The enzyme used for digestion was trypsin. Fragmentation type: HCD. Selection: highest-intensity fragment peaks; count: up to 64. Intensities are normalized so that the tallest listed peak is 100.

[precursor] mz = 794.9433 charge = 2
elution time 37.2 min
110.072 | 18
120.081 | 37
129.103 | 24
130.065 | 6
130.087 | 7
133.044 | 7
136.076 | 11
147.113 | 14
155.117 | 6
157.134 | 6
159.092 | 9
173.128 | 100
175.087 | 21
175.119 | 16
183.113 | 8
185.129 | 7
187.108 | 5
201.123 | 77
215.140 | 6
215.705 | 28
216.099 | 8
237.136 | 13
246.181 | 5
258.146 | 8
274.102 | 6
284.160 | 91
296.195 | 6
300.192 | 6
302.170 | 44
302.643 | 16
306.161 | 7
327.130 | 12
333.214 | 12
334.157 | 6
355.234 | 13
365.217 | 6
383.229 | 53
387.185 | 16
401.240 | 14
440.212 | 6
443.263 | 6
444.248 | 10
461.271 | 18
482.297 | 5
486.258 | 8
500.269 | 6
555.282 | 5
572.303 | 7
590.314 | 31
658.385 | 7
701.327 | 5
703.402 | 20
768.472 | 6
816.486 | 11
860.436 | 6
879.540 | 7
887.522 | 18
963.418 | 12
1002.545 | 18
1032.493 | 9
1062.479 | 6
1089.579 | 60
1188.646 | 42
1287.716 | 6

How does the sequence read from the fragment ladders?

Precursor at m/z 794.9433 and 2+, hence neutral mass 1587.872 Da.

y ladder as read from the C-terminus, with water plus a proton (19.018) as the base:
y1 147.113: +128.095 = K
y2 246.181: +99.068 = V
y3 333.214: +87.033 = S
y4 461.271: +128.057 = Q
y5 590.314: +129.043 = E
y6 703.402: +113.088 = L/I
y7 816.486: +113.084 = L/I
y8 887.522: +71.036 = A
y9 1002.545: +115.023 = D
y10 1089.579: +87.034 = S
y11 1188.646: +99.067 = V
y12 1287.716: +99.070 = V
How far from the last y ion to MH+? 301.16 = a stretch of undetermined residues

Take a proton (1.007) as the start and read the b series from the N-terminus:
b2 201.123: +200.116 = maybe L/I + S, or T + V; order not shown
b3 302.170: +101.047 = T
b4 401.240: +99.070 = V

Result: {200.116}TVVSDALLEQSVK, incomplete where a mass is shown. Read L as L or I.

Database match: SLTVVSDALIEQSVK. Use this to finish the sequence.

SL accounts for the 200.116 gap (calc. 200.116).
Its calculated mass is 1587.872 Da, and the precursor gives 1587.872.

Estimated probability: 99%
Peaks accounted for: y1 147.113 | y2 246.181 | y3 333.214 | y4 461.271 | y5 590.314 | y6 703.402 | y7 816.486 | y8 887.522 | y9 1002.545 | y10 1089.579 | y11 1188.646 | y12 1287.716 | b2 201.123 | b3 302.170 | b4 401.240 | y1-H2O 129.103 | y1-NH3 130.087 | y4-H2O 443.263 | y4-NH3 444.248 | y5-H2O 572.303 | b2-H2O 183.113 | b3-H2O 284.160 | b4-H2O 383.229 | b5-H2O 482.297 | a2 173.128 | int(AL-CO) 157.134 | int(AL) 185.129 | int(VS) 187.108 | int(LT) 215.140 | int(QS) 216.099 | int(SDA) 274.102 | int(TVV) 300.192 | int(SDAL) 387.185